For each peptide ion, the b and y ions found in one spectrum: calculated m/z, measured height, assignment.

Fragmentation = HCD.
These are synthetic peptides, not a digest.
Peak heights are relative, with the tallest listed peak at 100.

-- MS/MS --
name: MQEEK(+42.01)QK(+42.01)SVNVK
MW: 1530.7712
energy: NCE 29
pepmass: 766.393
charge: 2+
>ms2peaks
- {260.106, 100} = b2
- {1272.679, 73} = y10
- {389.149, 44} = b3
- {716.430, 44} = y6
- {1014.594, 39} = y8
- {816.356, 34} = b6
- {844.489, 33} = y7
- {1143.637, 29} = y9
- {688.297, 27} = b5
- {518.192, 21} = b4
- {636.843, 3} = y10 2+

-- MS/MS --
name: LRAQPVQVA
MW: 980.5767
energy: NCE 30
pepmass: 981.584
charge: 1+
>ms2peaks
- {513.303, 100} = y5
- {892.536, 66} = b8
- {469.288, 50} = b4
- {341.230, 38} = b3
- {270.192, 33} = b2
- {665.409, 27} = b6
- {793.468, 27} = b7
- {317.182, 16} = y3
- {641.362, 14} = y6

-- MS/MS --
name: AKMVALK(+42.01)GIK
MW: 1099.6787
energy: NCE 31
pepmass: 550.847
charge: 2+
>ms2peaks
- {901.554, 100} = y8
- {770.513, 52} = y7
- {671.445, 41} = y6
- {200.139, 36} = b2
- {515.328, 18} = y9 2+
- {331.180, 16} = b3
- {600.408, 13} = y5
- {487.324, 11} = y4
- {317.218, 8} = y3
- {430.248, 6} = b4
- {147.113, 5} = y1
- {954.581, 3} = b9
- {501.285, 2} = b5
- {614.369, 2} = b6
- {784.475, 2} = b7
- {841.496, 2} = b8
- {260.197, 1} = y2

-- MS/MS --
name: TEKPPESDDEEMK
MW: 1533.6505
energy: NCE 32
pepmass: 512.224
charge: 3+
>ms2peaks
- {588.740, 100} = y10 2+
- {652.787, 50} = y11 2+
- {853.324, 41} = y7
- {231.098, 26} = b2
- {278.153, 26} = y2
- {651.265, 21} = y5
- {1079.420, 20} = y9
- {766.292, 19} = y6
- {1176.473, 15} = y10
- {147.113, 13} = y1
- {536.238, 12} = y4
- {456.245, 10} = b4
- {540.214, 9} = y9 2+
- {717.309, 8} = y12 2+
- {341.674, 7} = b6 2+
- {682.341, 7} = b6
- {982.367, 6} = y8
- {500.217, 4} = b9 2+
- {427.166, 3} = y7 2+
- {553.298, 3} = b5
- {277.153, 2} = b5 2+
- {359.193, 2} = b3
- {326.136, 1} = y5 2+
- {1128.469, 1} = b10
- {1257.512, 1} = b11

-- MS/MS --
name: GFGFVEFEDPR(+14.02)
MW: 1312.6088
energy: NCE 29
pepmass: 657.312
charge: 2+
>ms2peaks
- {286.187, 100} = y2
- {806.368, 30} = y6
- {905.436, 24} = y7
- {262.119, 19} = b3
- {677.325, 16} = y5
- {205.097, 13} = b2
- {409.187, 8} = b4
- {1109.526, 8} = y9
- {189.135, 5} = y1
- {530.257, 5} = y4
- {508.255, 4} = b5
- {1052.505, 3} = y8
- {637.298, 2} = b6